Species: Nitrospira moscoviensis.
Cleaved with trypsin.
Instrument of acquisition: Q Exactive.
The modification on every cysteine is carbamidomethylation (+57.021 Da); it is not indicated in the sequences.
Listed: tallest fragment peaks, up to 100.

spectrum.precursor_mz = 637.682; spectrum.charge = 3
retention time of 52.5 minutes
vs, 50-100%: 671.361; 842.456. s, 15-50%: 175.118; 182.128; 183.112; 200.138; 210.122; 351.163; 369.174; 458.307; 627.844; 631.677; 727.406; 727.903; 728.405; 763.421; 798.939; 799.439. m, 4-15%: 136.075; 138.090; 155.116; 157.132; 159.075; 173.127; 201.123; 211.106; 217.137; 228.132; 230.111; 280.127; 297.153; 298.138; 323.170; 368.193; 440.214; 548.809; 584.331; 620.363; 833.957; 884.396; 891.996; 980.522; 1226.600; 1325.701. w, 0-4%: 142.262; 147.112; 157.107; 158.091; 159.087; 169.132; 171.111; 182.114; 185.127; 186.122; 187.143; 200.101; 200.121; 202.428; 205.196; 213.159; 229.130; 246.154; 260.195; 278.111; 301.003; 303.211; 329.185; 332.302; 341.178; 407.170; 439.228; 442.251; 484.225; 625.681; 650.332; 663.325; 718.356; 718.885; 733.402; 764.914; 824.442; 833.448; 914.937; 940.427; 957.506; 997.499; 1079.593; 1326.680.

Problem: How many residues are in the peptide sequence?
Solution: It contains 19 residues.

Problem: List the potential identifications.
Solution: QVSAAISSAVNRPGDLVAR
Match probability: 99%

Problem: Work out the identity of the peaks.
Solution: 175.12 [y1 +R], 246.15 [y2 +A], 458.31 [y4 +LV], 727.41 [y7 +PGD], 442.25 [y8²⁺ +R], 548.81 [y10²⁺ +VN], 584.33 [y11²⁺ +A], 627.84 [y12²⁺ +S], 671.36 [y13²⁺ +S], 727.90 [y14²⁺ +I], 763.42 [y15²⁺ +A], 798.94 [y16²⁺ +A], 842.46 [y17²⁺ +S], 892.00 [y18²⁺ +V], 228.13 [b2 +QV], 833.45 [b17²⁺], 157.11 [y1-H2O], 158.09 [y1-NH3], 229.13 [y2-NH3], 980.52 [y9-NH3], 1079.59 [y10-NH3], 210.12 [b2-H2O], 211.11 [b2-NH3], 297.15 [b3-H2O], 298.14 [b3-NH3], 368.19 [b4-H2O], 369.17 [b4-NH3], 439.23 [b5-H2O], 440.21 [b5-NH3], 718.36 [b15-H2O²⁺], 824.44 [b17-H2O²⁺], 200.14 [a2], 631.68 [precursor-H2O³⁺], 157.13 [internal-AI-CO], 159.08 [internal-SA], 171.11 [internal-AV], 173.13 [internal-IS-CO], 183.11 [internal-IS-H2O], 185.13 [internal-AI], 201.12 [internal-IS], 213.16 [internal-LV], 230.11 [internal-SAA], 728.41 [y14²⁺+i], 799.44 [y16²⁺+i], 833.96 [b17²⁺+i]

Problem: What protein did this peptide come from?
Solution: diguanylate cyclase (NITMOv2_1123, A0A0K2G9L9), residues 220 to 238.

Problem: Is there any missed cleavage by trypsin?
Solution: Count: 0.